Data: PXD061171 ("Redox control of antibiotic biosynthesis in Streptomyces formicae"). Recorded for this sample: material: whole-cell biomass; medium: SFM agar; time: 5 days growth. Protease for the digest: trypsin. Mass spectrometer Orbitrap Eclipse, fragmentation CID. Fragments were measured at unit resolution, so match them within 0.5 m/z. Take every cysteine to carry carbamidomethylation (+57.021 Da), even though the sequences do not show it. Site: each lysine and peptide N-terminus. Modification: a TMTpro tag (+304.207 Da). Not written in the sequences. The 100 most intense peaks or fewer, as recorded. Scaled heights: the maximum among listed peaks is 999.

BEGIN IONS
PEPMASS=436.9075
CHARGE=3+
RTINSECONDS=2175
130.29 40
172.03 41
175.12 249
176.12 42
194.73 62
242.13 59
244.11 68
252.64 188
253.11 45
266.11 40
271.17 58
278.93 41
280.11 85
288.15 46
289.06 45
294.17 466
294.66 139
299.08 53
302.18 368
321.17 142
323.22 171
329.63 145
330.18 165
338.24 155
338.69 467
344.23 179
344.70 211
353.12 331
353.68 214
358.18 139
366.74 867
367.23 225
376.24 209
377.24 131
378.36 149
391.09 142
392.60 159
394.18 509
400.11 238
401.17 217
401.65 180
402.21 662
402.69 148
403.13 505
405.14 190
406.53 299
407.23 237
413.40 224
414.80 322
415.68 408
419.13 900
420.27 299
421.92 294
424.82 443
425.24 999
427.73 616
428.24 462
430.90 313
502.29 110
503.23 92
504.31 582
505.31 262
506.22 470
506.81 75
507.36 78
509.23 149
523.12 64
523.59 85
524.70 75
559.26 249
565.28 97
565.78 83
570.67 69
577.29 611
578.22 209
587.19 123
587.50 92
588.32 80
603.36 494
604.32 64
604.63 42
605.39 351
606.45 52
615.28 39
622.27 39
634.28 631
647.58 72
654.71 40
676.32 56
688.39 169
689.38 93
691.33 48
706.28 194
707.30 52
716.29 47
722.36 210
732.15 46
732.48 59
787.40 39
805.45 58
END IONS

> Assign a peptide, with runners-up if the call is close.
AQVEATTER 99%

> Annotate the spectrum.
175.12 [y1] | 353.68 [y6^2+] | 366.74 [b4^2+] | 376.24 [b1] | 402.21 [b5^2+] | 405.14 [y3] | 430.90 [precursor-H2O^3+] | 504.31 [b2] | 505.31 [b2 isotope] | 506.22 [y4] | 577.29 [y5] | 578.22 [y5 isotope] | 603.36 [b3] | 604.32 [b3 isotope] | 706.28 [y6] | 707.30 [y6 isotope] | 732.48 [b4] | 805.45 [y7]

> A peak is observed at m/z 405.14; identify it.
It is y3 at m/z 405.14: the last 3 residues (TER), charge 1+.

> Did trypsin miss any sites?
The peptide contains none.

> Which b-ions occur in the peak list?
b1, b2, b3, b4 and b5.

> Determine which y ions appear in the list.
y1, y3, y4, y5, y6 and y7.